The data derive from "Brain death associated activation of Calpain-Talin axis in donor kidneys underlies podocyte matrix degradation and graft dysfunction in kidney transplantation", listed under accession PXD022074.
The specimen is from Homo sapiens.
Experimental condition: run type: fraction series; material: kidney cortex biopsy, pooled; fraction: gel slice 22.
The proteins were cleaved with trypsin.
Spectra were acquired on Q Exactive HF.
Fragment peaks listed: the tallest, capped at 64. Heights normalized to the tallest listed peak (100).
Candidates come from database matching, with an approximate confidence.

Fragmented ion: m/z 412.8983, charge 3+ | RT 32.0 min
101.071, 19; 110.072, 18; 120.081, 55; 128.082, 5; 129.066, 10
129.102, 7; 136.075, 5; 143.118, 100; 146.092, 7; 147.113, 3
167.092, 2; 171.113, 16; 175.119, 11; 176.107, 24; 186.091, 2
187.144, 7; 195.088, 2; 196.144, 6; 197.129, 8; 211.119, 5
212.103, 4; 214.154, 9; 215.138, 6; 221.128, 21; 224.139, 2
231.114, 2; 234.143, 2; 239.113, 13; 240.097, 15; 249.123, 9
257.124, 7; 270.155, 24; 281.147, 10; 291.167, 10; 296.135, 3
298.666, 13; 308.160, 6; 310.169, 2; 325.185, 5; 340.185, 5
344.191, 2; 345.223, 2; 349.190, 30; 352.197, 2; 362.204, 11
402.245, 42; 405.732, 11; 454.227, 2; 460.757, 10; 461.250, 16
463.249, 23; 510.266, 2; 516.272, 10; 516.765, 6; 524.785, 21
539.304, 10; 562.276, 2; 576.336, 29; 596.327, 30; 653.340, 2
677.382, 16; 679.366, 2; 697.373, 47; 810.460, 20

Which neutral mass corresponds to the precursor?
1235.673 Da [(m/z − 1.00728) × 3].

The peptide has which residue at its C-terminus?
Arginine, i.e. R.

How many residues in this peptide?
The peptide has 12 residues.

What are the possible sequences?
GLQQITGHGGLR [99%]

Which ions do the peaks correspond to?
mz,ion
175.12,y1
345.22,y3
402.25,y4
539.30,y5
270.16,y5^2
596.33,y6
298.67,y6^2
697.37,y7
349.19,y7^2
810.46,y8
405.73,y8^2
171.11,b2
679.37,y7-H2O
340.19,y7-H2O^2
460.76,y9-H2O^2
461.25,y9-NH3^2
524.79,y10-H2O^2
143.12,a2
167.09,GH-CO internal
187.14,IT-CO internal
195.09,GH internal
197.13,IT-H2O internal
215.14,IT internal
257.12,QQ internal
296.14,TGH internal
101.07,imm. Q
110.07,imm. H

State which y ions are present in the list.
y1, y3, y4, y5, y6, y7 and y8.

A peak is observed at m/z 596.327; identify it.
m/z 596.327, ion y6, the last 6 residues (GHGGLR), charge 1+.